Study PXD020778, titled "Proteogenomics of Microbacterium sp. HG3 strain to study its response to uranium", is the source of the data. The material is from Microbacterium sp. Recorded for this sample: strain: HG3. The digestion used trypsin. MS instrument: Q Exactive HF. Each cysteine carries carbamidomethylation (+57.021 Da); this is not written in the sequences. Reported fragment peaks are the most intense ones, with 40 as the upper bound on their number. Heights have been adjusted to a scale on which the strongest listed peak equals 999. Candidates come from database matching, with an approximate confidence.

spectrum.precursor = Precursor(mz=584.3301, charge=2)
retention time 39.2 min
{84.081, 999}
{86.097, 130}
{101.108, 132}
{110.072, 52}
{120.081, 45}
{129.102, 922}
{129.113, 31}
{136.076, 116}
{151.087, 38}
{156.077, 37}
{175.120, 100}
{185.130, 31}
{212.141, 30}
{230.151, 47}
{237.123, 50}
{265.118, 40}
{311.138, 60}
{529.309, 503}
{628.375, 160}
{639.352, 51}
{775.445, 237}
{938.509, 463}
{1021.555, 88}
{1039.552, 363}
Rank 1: KTYFVPSLGR
Estimated probability: 0.99
Modifications: none | Chemical formula: C55H86N14O14 | Calculated monoisotopic mass: 1166.6448 Da | Explained intensity: 77% | Backbone bonds with an ion: 6 of 9 | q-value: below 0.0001 | Observed mass: 1166.646 Da | Residues whose order the peaks leave open: P6-G9
Fragment ions: {"y1": 175.120, "y5": 529.309, "y6": 628.375, "y7": 775.445, "y8": 938.509, "y9": 1039.552, "b2": 230.151, "b5": 639.352, "y9-H2O": 1021.555, "b2-H2O": 212.141, "a1": 101.108, "internal TY-CO": 237.123, "internal TY": 265.118, "internal YF": 311.138, "K-NH3 immonium": 84.081, "L/I immonium": 86.097, "F immonium": 120.081, "R immonium": 129.113, "Y immonium": 136.076}